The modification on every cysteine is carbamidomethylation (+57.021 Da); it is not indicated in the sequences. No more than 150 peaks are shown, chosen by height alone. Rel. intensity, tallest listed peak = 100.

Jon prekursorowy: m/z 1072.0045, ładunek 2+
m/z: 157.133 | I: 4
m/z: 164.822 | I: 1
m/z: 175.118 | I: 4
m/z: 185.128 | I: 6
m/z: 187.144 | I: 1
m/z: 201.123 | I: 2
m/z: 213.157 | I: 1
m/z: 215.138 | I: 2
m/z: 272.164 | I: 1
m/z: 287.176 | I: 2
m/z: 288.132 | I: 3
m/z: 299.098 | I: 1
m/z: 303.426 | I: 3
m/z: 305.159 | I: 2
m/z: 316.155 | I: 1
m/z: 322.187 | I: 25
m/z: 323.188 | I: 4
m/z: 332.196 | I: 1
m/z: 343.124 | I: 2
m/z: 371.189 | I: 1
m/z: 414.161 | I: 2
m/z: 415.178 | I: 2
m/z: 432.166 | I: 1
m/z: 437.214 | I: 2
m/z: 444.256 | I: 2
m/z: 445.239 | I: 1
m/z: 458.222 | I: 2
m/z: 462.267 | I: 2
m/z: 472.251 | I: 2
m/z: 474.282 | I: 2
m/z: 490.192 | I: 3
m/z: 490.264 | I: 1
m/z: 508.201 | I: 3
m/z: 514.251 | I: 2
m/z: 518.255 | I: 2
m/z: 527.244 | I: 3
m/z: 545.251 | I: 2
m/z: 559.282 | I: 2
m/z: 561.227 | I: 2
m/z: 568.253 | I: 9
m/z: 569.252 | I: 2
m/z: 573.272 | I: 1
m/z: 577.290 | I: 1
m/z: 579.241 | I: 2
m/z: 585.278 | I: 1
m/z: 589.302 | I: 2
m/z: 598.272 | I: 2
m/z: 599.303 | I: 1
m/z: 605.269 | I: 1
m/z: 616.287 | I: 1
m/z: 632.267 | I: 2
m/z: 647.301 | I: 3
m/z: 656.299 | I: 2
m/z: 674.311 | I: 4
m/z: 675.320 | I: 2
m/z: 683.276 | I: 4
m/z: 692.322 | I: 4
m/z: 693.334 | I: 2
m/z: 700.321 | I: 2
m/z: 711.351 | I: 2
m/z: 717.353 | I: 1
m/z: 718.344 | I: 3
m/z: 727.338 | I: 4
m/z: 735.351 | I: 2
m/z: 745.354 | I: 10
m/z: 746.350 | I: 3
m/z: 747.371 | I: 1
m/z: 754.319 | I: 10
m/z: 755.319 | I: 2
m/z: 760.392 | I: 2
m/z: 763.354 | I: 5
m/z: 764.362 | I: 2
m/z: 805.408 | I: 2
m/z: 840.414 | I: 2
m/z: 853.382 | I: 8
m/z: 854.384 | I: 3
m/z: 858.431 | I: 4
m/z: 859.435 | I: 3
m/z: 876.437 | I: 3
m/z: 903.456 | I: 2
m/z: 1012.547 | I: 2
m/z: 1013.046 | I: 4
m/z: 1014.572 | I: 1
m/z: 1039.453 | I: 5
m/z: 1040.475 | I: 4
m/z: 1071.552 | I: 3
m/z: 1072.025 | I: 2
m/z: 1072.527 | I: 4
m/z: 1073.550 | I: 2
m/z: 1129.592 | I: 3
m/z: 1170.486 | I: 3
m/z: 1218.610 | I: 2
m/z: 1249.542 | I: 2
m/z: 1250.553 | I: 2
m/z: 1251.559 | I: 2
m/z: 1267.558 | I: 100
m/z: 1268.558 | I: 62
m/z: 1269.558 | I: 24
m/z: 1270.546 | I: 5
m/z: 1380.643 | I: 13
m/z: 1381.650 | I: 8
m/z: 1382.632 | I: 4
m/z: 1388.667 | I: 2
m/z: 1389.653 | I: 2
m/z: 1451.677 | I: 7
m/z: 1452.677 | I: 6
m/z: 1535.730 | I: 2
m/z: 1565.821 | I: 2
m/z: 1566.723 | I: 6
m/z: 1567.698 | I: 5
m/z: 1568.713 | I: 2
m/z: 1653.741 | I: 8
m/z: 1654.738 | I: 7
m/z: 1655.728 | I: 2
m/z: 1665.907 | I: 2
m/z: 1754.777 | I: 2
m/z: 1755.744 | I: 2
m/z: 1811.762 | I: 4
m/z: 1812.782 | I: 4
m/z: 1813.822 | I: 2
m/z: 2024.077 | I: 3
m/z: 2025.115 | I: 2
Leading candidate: ALFGTSDALPMWVADMDFR (almost certain, 99%)
Formula: C97H143N23O28S2 | Mass error: +1.4 ppm | Share of listed intensity explained: 71% | Bonds covered: 17 of 18 | Source protein: cysteine-S-conjugate beta-lyase (BATR1942_13565, A0ABN3ZDB3) | Position in protein: 22-40 | Stretches of unproven order: A1-L2
Assigned peaks:
1267.558,y10
1268.558,y10 isotope
322.187,y2
1269.558,y10 2nd isotope
1380.643,y11
745.354,b8-H2O
754.319,y6
568.253,y4
1381.650,y11 isotope
853.382,y7
1653.741,y14
1451.677,y12
1654.738,y14 isotope
1566.723,y13
1452.677,y12 isotope
185.128,b2
763.354,b8
1039.453,y8
674.311,b7-H2O
157.133,a2
175.118,y1
692.322,b7
858.431,b9-H2O
683.276,y5
323.188,y2 isotope
1170.486,y9
854.384,y7 isotope
876.437,b9
859.435,b9-H2O isotope
764.362,b8 isotope
559.282,b6-H2O
1655.728,y14 2nd isotope
437.214,y3
1249.542,y10-H2O
415.178,int(PMW)
1754.777,y15
755.319,y6 isotope
472.251,b5-H2O
1251.559,y10-H2O 2nd isotope
305.159,y2-NH3
569.252,y4 isotope
462.267,a5
1250.553,y10-H2O isotope
675.320,b7-H2O isotope
490.264,b5
577.290,b6
332.196,b3
Probably co-isolated: DNSEYFDGSDVNLVDWLR/2 at m/z 1072.48, with y3 474.282, y8 1014.572, y9 1129.592, y12 1388.667

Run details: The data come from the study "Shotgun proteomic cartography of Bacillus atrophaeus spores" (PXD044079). Sample from Bacillus atrophaeus ATCC 9372. Conditions of this sample: strain: ATCC 9372; material: spores; extract: SDS-PAGE single band, trypsin digest. The digestion used trypsin. Acquired on Q Exactive HF.